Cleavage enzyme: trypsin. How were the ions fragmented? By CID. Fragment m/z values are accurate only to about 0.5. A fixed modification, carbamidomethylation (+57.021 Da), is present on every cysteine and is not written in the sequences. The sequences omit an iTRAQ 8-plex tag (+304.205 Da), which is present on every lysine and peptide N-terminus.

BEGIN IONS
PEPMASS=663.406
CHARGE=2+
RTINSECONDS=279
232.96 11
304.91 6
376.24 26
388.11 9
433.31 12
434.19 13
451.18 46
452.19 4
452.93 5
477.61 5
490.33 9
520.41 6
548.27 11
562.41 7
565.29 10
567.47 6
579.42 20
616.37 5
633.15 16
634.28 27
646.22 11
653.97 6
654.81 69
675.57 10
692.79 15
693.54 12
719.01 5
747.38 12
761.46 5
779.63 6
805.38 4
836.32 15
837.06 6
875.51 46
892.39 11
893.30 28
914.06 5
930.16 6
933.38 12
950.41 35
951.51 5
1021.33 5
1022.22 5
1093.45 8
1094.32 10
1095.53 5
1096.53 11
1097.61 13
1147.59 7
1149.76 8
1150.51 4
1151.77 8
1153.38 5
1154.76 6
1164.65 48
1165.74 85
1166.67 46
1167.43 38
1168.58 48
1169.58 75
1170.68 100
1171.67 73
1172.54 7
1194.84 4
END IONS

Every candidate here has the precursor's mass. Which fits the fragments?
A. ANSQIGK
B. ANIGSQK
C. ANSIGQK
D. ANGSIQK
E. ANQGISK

Candidate D. The counts of b and y ions that match are 6 for A, 8 for B, 8 for C, 11 for D and 7 for E.

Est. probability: 99%
Peak labels: y1 +K (451.18), y2 +Q (579.42), y4 +SI (779.63), y5 +G (836.32), y6 +N (950.41), b1 +A (376.24), b2 +N (490.33), b4 +GS (634.28), b5 +I (747.38), b6 +Q (875.51), y1-H2O (433.31), y1-NH3 (434.19), y2-NH3 (562.41), y4-H2O (761.46), b4-H2O (616.37), p-H2O 2+ (654.81), y1 isotope (452.19), y6 isotope (951.51)